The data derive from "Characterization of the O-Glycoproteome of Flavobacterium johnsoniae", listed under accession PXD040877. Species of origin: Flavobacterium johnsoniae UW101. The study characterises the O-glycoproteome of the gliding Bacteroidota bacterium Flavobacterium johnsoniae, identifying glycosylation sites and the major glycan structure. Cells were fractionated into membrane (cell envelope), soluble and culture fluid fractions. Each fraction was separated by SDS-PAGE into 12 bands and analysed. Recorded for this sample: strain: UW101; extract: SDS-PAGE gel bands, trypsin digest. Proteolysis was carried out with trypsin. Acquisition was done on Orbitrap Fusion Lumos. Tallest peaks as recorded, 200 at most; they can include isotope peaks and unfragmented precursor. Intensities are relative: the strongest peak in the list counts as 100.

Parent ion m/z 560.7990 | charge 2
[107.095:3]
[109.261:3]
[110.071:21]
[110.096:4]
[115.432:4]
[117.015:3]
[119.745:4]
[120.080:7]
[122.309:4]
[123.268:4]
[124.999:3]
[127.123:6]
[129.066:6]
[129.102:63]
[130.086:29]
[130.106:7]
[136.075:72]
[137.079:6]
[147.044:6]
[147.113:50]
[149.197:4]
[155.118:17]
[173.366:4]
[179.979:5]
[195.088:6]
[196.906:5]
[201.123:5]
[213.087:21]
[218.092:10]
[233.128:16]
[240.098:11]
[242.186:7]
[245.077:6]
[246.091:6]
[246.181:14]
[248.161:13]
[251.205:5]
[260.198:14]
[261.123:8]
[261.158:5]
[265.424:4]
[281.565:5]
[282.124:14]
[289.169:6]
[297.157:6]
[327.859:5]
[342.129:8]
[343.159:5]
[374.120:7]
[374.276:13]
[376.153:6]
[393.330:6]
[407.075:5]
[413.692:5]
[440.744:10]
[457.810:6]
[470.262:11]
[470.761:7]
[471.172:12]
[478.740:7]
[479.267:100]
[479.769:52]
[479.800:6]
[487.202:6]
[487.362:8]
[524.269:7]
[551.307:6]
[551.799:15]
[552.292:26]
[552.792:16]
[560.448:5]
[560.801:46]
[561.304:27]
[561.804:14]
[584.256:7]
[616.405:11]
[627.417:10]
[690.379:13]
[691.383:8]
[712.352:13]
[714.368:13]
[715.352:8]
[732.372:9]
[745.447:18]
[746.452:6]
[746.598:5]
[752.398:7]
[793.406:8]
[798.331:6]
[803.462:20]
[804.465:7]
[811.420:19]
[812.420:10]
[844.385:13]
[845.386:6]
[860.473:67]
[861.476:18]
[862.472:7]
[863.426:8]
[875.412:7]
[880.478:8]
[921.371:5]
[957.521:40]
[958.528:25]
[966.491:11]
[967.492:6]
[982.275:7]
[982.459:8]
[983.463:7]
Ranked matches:
1. YPDEELKVK [confident]
PTMs: none
Calculated monoisotopic mass: 1119.5812 Da
Mass error: +2.0 ppm
Intensity explained: 64%
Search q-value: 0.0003
Residues the ladder does not order: none
What each peak is:
  129.10 y1-H2O
  130.09 y1-NH3
  130.11 y1-H2O M+1
  136.08 immonium Y
  137.08 immonium Y M+1
  147.11 y1
  213.09 internal PD
  233.13 a2
  242.19 internal LK
  245.08 internal DE
  246.18 y2
  261.12 b2
  342.13 internal PDE
  374.12 internal DEE
  374.28 y3
  376.15 b3
  470.26 y8-H2O(2+)
  470.76 y8-H2O(2+) M+1
  471.17 internal PDEE
  478.74 b8-H2O(2+)
  479.27 y8(2+)
  479.77 y8(2+) M+1
  487.20 internal DEEL
  487.36 y4
  551.80 parent-H2O(2+)
  552.29 parent-NH3(2+)
  552.79 parent-NH3(2+) M+1
  560.80 parent(2+)
  561.30 parent(2+) M+1
  561.80 parent(2+) M+2
  584.26 internal PDEEL
  616.41 y5
  712.35 internal PDEELK
  745.45 y6
  746.45 y6 M+1
  860.47 y7
  861.48 y7 M+1
  862.47 y7 M+2
  875.41 b7
  957.52 y8
  958.53 y8 M+1